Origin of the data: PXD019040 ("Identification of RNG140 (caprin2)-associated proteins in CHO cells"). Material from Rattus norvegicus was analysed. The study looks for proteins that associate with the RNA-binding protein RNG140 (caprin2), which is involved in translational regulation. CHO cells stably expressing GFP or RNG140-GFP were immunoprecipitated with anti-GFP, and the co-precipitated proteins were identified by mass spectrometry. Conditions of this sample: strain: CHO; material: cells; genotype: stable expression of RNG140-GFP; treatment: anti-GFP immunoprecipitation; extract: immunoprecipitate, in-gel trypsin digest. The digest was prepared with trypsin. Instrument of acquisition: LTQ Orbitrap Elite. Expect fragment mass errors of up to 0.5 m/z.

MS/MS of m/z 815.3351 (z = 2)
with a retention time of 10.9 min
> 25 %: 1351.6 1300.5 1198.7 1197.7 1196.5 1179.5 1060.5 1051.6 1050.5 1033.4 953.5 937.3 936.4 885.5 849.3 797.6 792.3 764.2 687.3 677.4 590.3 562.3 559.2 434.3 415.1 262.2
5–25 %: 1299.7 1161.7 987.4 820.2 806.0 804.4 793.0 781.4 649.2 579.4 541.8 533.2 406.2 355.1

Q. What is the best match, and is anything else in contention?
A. DSETFNSGDSGVGDSR (confidence 0.99)

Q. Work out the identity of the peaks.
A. y2 (262.2), y4 (434.3), y5 (533.2), y6 (590.3), y7 (677.4), y8 (792.3), y9 (849.3), y10 (936.4), y11 (1050.5), y12 (1197.7), b7 (781.4), b9 (953.5), b12 (1196.5), y11-NH3 (1033.4), b4-H2O (415.1), b5-H2O (562.3), b7-NH3 (764.2), b8-H2O (820.2), y10 iso1 (937.3)